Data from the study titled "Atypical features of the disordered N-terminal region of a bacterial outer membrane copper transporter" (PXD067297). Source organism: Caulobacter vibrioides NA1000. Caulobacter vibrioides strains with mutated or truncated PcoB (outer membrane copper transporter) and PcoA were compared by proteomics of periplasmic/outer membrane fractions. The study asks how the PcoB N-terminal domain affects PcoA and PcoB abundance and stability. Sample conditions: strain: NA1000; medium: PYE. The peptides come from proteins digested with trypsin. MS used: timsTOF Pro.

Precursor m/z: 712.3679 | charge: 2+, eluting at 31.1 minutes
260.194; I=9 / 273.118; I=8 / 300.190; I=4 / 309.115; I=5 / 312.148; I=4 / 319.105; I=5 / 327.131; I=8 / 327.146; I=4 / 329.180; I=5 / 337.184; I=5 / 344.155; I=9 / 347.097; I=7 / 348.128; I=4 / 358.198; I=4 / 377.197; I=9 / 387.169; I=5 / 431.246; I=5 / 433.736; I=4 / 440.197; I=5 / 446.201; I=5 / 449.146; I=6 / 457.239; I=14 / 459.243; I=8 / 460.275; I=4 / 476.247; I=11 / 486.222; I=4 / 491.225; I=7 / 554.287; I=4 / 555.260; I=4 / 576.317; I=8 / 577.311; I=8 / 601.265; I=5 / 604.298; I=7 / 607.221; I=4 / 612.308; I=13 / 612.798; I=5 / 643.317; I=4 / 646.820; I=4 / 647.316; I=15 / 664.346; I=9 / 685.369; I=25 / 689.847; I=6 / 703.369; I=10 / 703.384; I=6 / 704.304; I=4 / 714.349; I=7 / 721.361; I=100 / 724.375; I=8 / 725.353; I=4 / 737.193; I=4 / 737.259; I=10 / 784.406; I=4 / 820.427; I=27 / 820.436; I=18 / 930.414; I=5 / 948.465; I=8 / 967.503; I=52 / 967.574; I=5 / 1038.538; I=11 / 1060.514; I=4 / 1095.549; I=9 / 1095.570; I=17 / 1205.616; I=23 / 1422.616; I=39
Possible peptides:
- LSQGAFVGSTVAMR, probability 99%
Modifications: none
Precursor mass error: -5.4 ppm
Bonds covered: 10 of 13
Organism: Caulobacter vibrioides
Ion assignments: 273.12 -> int SQG, 329.18 -> b3, 344.16 -> int SQGA, 377.20 -> y3, 457.24 -> b5, 459.24 -> y4-NH3, 576.32 -> a6, 577.31 -> y5, 604.30 -> b6, 612.31 -> y12 2+, 646.82 -> y13-H2O 2+, 647.32 -> y6-NH3, 664.35 -> y6, 685.37 -> b7-H2O, 703.37 -> parent-H2O 2+, 703.38 -> b7, 721.36 -> y7, 820.44 -> y8, 948.47 -> b10, 967.50 -> y9, 1038.54 -> y10, 1095.57 -> y11, 1205.62 -> y12-H2O